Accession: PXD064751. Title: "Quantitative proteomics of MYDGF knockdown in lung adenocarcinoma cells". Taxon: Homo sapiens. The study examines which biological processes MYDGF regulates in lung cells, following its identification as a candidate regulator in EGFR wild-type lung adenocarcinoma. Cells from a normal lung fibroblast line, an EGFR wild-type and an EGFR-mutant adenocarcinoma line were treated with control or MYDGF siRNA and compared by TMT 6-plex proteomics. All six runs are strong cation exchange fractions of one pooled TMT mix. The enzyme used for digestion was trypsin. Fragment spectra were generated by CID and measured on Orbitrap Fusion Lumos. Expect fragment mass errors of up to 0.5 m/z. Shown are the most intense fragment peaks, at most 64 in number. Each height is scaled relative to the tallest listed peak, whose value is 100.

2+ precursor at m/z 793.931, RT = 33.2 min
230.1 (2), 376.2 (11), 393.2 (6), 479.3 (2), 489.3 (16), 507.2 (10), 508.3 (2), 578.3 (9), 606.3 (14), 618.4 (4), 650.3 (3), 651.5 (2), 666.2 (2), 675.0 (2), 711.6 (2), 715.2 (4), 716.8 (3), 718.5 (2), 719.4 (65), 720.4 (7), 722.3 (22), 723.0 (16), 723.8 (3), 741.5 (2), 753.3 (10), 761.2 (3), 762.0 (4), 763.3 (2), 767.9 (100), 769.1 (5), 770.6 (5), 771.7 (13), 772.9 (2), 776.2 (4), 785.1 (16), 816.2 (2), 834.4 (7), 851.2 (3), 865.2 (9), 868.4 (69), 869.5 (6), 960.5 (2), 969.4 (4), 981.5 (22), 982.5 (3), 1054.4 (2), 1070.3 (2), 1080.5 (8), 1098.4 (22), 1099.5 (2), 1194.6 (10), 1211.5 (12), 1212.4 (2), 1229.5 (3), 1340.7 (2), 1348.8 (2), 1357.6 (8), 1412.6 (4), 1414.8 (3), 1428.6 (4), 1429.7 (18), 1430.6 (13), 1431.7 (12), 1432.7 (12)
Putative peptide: [TMT6plex]-M[Dioxidation]NVFDTELK[TMT6plex] - 90%
Modified residues: a TMT 6/10/11-plex tag on the N-terminus, dioxidation on M1 and a TMT 6/10/11-plex tag on K9
Explained intensity: 52%
Cleavages seen: 8 of 8
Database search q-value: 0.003
Observed mass: 1585.847 Da
Interpreted peaks:
mz,ion
376.2,y1
393.2,b1
479.3,a2
489.3,y2
507.2,b2
508.3,b2 13C
578.3,a3
606.3,b3
618.4,y3
719.4,y4
720.4,y4 13C
753.3,b4
785.1,p-H2O++
834.4,y5
868.4,b5
869.5,b5 13C
969.4,b6
981.5,y6
982.5,y6 13C
1098.4,b7
1099.5,b7 13C
1194.6,y8
1211.5,b8
1212.4,b8 13C